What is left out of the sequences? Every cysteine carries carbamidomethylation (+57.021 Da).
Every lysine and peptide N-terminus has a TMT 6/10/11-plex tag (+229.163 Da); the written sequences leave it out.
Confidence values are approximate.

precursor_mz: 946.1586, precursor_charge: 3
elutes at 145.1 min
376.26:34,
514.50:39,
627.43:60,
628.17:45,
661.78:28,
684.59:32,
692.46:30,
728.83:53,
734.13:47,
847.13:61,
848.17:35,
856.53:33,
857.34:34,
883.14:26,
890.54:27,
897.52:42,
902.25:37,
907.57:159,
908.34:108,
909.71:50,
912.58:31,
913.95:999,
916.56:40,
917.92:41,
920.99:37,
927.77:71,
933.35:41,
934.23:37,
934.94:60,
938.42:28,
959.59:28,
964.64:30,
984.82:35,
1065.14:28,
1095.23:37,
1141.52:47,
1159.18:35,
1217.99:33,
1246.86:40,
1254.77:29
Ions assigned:
precursor-H3PO4+++: 913.95
y4: 627.43
y9: 1141.52
y1: 376.26
y6: 856.53
y10: 1254.77
b8: 959.59
y16-H3PO4++: 890.54
Candidate: SLGSLSQGS[Phospho]ANATVLDVAQTGGHK
Probability: 55%
Other possibilities: SLGSLSQGSANAT[Phospho]VLDVAQTGGHK - 30%
These differ only in where the modification sits.
Protein: Rap guanine nucleotide exchange factor 2 (Rapgef2, Q8CHG7)
Position in protein: 930-953
Measured neutral mass: 2835.454 Da

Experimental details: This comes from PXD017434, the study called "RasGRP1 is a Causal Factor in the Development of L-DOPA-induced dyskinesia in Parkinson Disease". The origin of the sample is Mus musculus. Sample conditions: material: striatum; treatment: L-DOPA; extract: phosphopeptide enrichment (Fe-NTA). Enzymatic digestion was performed using trypsin. Peptides were fragmented with CID and the spectra were recorded on Orbitrap Fusion. Fragments were measured at unit resolution, so match them within 0.5 m/z.